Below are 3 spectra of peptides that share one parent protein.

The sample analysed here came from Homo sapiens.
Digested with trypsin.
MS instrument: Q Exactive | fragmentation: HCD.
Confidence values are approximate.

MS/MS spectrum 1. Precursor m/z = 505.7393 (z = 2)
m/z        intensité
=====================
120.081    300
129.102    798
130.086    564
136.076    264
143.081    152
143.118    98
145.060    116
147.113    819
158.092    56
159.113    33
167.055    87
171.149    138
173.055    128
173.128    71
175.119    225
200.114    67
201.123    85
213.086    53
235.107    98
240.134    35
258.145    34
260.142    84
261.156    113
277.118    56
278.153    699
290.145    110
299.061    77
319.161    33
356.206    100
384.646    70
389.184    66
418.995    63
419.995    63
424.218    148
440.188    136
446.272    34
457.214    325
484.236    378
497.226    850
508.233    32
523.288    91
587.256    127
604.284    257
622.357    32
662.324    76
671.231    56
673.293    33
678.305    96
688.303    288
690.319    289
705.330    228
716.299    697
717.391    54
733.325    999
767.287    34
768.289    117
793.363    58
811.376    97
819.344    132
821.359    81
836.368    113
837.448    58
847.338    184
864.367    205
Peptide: (+43.01)-RQEFEMK
P(correct): 0.90
Not ruled out: none
Fragment annotation: 120.081 = immonium F, 129.102 = y1-H2O, 130.086 = y1-NH3, 147.113 = y1, 200.114 = b1, 260.142 = y2-H2O, 277.118 = int. EF, 278.153 = y2, 389.184 = y3-H2O, 440.188 = b3-NH3, 457.214 = b3, 497.226 = precursor-NH3²⁺, 587.256 = b4-NH3, 604.284 = b4, 705.330 = a5, 716.299 = b5-NH3, 733.325 = b5, 836.368 = a6, 847.338 = b6-NH3, 864.367 = b6

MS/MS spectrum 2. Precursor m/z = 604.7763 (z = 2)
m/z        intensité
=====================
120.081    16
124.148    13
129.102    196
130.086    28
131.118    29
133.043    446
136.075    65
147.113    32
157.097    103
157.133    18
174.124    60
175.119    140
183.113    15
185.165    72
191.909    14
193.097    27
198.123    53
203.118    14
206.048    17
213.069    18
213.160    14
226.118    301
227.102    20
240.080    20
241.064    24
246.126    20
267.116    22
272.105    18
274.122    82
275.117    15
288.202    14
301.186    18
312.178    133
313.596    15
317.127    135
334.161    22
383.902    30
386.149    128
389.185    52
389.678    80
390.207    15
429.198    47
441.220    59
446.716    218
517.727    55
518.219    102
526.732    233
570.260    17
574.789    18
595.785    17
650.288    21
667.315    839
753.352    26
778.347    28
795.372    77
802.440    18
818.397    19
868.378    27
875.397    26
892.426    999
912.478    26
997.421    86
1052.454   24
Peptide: (+43.01)-IC(+57.02)PQPEEHR
P(correct): 0.90
Not ruled out: none
Fragment annotation: 129.102 = a1, 133.043 = immonium C(cam), 157.097 = b1, 175.119 = y1, 198.123 = int. PQ-CO, 226.118 = int. PQ, 227.102 = int. PE, 312.178 = y2, 317.127 = b2, 334.161 = y5²⁺, 386.149 = int. C(+57.02)PQ, 389.185 = y6-H2O²⁺, 389.678 = y6-NH3²⁺, 441.220 = y3, 446.716 = y7²⁺, 518.219 = y8-NH3²⁺, 526.732 = y8²⁺, 570.260 = y4, 650.288 = y5-NH3, 667.315 = y5, 778.347 = y6-NH3, 795.372 = y6, 875.397 = y7-NH3, 892.426 = y7, 1052.454 = y8

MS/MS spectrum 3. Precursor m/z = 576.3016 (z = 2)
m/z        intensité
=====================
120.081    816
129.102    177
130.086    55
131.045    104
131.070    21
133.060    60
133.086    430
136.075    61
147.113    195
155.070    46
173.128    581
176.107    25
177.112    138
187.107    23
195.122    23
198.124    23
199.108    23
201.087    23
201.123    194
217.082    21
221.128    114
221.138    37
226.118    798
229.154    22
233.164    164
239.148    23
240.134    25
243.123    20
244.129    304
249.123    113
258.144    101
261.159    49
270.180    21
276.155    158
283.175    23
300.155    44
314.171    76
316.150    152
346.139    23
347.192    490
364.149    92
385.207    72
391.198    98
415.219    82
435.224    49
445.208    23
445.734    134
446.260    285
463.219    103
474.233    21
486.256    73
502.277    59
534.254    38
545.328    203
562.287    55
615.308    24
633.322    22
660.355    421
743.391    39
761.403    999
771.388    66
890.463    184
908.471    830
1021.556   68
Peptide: (+43.01)-SLFTDVVAEK
P(correct): 0.90
Not ruled out: none
Fragment annotation: 120.081 = immonium F, 129.102 = y1-H2O, 130.086 = y1-NH3, 131.045 = b1, 147.113 = y1, 201.087 = int. AE, 217.082 = int. TD, 221.128 = int. FT-CO, 226.118 = b2-H2O, 233.164 = int. LF-CO, 244.129 = b2, 249.123 = int. FT, 258.144 = y2-H2O, 261.159 = int. LF, 270.180 = int. VVA, 276.155 = y2, 300.155 = int. VAE, 314.171 = int. DVV, 316.150 = int. TDV, 346.139 = int. FTD-H2O, 347.192 = y3, 364.149 = int. FTD, 385.207 = int. DVVA, 391.198 = b3, 415.219 = int. TDVV, 445.734 = y8-H2O²⁺, 446.260 = y4, 463.219 = int. FTDV, 474.233 = b4-H2O, 502.277 = y9-H2O²⁺, 545.328 = y5, 660.355 = y6, 743.391 = y7-H2O, 761.403 = y7, 890.463 = y8-H2O, 908.471 = y8, 1021.556 = y9

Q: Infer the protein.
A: Alpha-2-macroglobulin (A2M, Q7SIH1, Bos taurus).